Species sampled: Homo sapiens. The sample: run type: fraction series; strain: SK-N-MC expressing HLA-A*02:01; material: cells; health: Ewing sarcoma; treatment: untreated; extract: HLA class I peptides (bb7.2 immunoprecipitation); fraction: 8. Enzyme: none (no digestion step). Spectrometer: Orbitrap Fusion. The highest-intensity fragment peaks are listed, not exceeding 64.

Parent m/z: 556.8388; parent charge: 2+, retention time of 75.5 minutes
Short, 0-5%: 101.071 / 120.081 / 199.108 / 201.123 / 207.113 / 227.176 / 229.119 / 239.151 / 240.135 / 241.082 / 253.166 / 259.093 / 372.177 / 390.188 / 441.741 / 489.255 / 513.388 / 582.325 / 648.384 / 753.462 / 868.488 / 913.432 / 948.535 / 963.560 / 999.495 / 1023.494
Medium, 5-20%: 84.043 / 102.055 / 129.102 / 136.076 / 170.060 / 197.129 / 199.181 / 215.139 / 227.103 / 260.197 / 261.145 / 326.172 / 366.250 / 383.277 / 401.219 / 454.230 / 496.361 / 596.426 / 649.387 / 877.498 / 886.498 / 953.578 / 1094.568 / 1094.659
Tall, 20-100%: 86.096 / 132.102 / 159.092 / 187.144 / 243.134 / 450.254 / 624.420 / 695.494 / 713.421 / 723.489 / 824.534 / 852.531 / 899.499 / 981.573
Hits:
#1 LLRLQVEEL: confident
Formula: C50H89N13O15
Monoisotopic mass: 1111.6601 Da
Error: +2.6 ppm
Intensity explained: 56%
Species: Homo sapiens
Precursor neutral mass: 1111.663 Da
Order taken from the database: none
Ion assignments: 981.573: b8, 852.531: b7, 624.420: b5, 86.096: Imm-L/I, 723.489: b6, 695.494: a6, 243.134: y2-H2O, 132.102: y1, 824.534: a7, 953.578: a8, 102.055: Imm-E, 596.426: a5, 383.277: b3, 886.498: y7, 261.145: y2, 199.181: a2, 366.250: b3-NH3, 496.361: b4, 868.488: y7-H2O, 201.123: int VE-CO, 390.188: y3, 101.071: Imm-Q, 963.560: b8-H2O, 229.119: int VE, 227.176: b2, 241.082: int EE-H2O, 372.177: y3-H2O, 489.255: y4, 259.093: int EE